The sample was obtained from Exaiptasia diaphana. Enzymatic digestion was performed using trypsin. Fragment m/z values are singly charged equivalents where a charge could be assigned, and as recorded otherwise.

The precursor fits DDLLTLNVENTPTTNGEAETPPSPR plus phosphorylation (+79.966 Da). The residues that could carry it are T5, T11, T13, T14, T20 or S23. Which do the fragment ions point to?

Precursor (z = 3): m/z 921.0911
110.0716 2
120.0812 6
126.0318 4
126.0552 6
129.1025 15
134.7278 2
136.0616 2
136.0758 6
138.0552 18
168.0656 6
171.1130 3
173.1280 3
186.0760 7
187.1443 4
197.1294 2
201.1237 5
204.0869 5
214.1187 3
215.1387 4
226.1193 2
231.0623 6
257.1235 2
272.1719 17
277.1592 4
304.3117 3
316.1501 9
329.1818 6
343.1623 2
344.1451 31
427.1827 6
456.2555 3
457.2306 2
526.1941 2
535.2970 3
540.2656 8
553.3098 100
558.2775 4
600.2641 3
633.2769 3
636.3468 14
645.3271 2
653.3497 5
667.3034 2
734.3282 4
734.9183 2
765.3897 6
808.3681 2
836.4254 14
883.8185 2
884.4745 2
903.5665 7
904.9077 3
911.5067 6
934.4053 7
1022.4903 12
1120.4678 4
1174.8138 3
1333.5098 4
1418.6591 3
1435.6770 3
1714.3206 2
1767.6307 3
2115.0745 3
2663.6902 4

T20, not S23, is consistent with y(5)++ at 277.1592, y(4) at 456.2555 and y(5) at 553.3098. Take y(6) at 734.3282, y(8) at 934.4053 and y(10) at 1120.4678: this evidence fits T20 and not T14. A modification at T20 accounts for y(6) at 734.3282, y(8) at 934.4053 and y(10) at 1120.4678, whereas one at T13 does not. Modification site T20, peptide DDLLTLNVENTPTTNGEAET(+79.97)PPSPR.

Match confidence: 99%
Fragment assignments: 187.1443: LT-CO internal, 197.1294: LT-H2O internal, 214.1187: NV internal, 215.1387: LT internal, 231.0623: b(2), 272.1719: y(2), 277.1592: y(5)++, 316.1501: a(3), 329.1818: TLN internal, 343.1623: NVE internal, 344.1451: b(3), 456.2555: y(4), 457.2306: b(4), 535.2970: y(5)-H2O, 540.2656: b(5)-H2O, 553.3098: y(5), 558.2775: b(5), 600.2641: PTTNGE internal, 636.3468: y(6)-H3PO4, 653.3497: b(6)-H2O, 734.3282: y(6), 765.3897: y(7)-H3PO4, 836.4254: y(8)-H3PO4, 884.4745: b(8), 934.4053: y(8), 1022.4903: y(10)-H3PO4, 1120.4678: y(10), 1435.6770: y(14)-H3PO4